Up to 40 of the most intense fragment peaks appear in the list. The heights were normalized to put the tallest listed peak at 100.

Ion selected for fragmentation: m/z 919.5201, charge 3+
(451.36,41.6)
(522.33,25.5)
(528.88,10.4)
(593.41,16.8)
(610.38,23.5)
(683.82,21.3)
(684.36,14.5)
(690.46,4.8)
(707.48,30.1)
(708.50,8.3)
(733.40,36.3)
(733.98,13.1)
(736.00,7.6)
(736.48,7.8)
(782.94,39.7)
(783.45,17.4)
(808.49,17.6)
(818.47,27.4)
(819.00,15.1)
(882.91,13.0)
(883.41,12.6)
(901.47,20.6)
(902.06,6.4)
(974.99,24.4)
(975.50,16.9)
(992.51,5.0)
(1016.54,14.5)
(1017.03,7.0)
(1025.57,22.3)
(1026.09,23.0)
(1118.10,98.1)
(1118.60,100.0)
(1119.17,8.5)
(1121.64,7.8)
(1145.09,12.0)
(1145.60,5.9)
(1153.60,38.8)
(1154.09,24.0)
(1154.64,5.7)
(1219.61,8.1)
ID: (tmtpro)-APAAVEAAAYFVVAEALTNAAK(tmtpro)
ID confidence: 90%
Could also be: none close
Mods: a TMTpro tag on the N-terminus and a TMTpro tag on K22; Elemental formula: C114[13C]14H204N26[15N]4O36; Precursor mass error: -0.8 ppm; Matched intensity: 63%; Protein match: histidine kinase (KY5_3157c, A0A291Q9L8); Location: 302-323; Taxon: Streptomyces formicae; Neutral mass: 2755.538 Da; Residues whose order the peaks leave open: A1-A9, A16-L17
Labelled peaks: y1 +K(tmtpro) = 451.36, y2 +A = 522.33, y3 +A = 593.41, y4 +N = 707.48, y5 +T = 808.49, y7 +AL = 992.51, y8 +E = 1121.64, b9 2+ = 528.88, b10 +Y = 1219.61, b10 2+ = 610.38, b11 2+ +F = 683.82, b12 2+ +V = 733.40, b13 2+ +V = 782.94, b14 2+ +A = 818.47, b15 2+ +E = 882.91, b17 2+ +AL = 974.99, b18 2+ +T = 1025.57, b20 2+ +NA = 1118.60, b21 2+ +A = 1153.60, y4-NH3 = 690.46, b18-H2O 2+ = 1016.54, y4 13C = 708.50

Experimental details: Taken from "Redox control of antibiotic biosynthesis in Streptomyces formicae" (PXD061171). The sample derives from Streptomyces formicae. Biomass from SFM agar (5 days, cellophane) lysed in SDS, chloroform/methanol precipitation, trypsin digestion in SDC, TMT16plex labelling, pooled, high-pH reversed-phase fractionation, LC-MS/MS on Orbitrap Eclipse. Conditions of this sample: material: whole-cell biomass; medium: SFM agar; time: 5 days growth. The protein sample was treated with trypsin for digestion. Instrument = Orbitrap Eclipse; fragmentation = CID. The fragment scans are low resolution (about ±0.5 m/z).